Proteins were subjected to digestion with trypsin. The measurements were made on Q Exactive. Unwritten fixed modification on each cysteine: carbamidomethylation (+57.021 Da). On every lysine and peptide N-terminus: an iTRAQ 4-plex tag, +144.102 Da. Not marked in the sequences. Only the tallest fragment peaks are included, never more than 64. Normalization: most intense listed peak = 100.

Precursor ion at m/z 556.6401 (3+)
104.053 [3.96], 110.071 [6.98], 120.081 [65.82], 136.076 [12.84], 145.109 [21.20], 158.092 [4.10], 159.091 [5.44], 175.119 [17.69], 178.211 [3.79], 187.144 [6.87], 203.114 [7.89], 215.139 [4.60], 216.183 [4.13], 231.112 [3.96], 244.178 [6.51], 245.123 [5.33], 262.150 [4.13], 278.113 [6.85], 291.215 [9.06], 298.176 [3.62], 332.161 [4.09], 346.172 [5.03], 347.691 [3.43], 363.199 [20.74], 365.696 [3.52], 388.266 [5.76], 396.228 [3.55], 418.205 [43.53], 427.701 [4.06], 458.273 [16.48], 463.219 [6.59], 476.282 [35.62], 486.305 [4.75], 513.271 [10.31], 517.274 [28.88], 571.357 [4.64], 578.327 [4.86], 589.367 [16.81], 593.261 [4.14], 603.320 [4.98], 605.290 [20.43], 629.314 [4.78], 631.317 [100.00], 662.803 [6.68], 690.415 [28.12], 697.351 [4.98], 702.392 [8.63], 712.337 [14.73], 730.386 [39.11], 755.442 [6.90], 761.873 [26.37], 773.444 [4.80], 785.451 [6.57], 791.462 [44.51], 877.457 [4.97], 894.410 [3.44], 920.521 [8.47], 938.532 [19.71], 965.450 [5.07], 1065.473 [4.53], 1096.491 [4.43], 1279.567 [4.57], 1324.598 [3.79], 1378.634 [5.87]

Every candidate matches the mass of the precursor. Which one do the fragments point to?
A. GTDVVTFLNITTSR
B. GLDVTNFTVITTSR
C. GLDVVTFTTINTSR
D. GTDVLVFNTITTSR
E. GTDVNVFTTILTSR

GTDVNVFTTILTSR (E). The b and y ion matches total 5 for A, 3 for B, 3 for C, 5 for D and 13 for E.

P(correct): 99%
Peak labels: 120.081 is imm(F); 145.109 is whole tag; 158.092 is y1-NH3+; 175.119 is y1+; 187.144 is TI-CO internal; 215.139 is TI internal; 245.123 is y2-NH3+; 262.150 is y2+; 346.172 is y3-NH3+; 363.199 is y3+; 418.205 is b3+; 458.273 is y4-H2O+; 476.282 is y4+; 517.274 is b4+; 571.357 is y5-H2O+; 589.367 is y5+; 603.320 is a5+; 631.317 is b5+; 690.415 is y6+; 702.392 is a6+; 730.386 is b6+; 791.462 is y7+; 877.457 is b7+; 920.521 is y8-H2O+; 938.532 is y8+